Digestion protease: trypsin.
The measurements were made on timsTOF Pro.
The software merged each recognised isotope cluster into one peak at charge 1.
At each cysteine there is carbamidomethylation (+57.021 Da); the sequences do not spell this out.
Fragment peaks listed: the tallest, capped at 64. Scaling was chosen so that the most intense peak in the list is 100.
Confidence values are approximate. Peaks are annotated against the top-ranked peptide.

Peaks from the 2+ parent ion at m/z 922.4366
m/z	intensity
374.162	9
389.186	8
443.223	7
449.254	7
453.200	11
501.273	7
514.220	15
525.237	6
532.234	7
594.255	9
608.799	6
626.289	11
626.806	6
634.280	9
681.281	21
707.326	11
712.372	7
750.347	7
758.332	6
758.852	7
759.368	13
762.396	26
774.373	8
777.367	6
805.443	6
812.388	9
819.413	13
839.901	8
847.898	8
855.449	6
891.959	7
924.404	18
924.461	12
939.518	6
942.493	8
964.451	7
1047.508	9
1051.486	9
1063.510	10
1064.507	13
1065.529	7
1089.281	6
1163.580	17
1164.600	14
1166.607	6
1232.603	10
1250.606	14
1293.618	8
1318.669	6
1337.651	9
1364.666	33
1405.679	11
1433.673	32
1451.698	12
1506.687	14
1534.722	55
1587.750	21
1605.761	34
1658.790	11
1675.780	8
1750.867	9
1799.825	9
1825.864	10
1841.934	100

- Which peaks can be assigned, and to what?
  501.273 b5
594.255 y7
681.281 y8
762.396 b8
812.388 b19++
819.413 b9
847.898 b20++
1047.508 b12-NH3
1064.507 b12
1163.580 b13
1232.603 b14-H2O
1250.606 b14
1364.666 b16
1433.673 b17-H2O
1451.698 b17
1534.722 b18-H2O
1605.761 b19-H2O

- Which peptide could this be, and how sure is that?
  KAPGFGGFGSSAVSGGSTAAM (0.99)

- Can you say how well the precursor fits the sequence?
  The calculated value is m/z 922.4358, and the resulting error is +0.9 ppm.

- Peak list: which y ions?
  y7 and y8.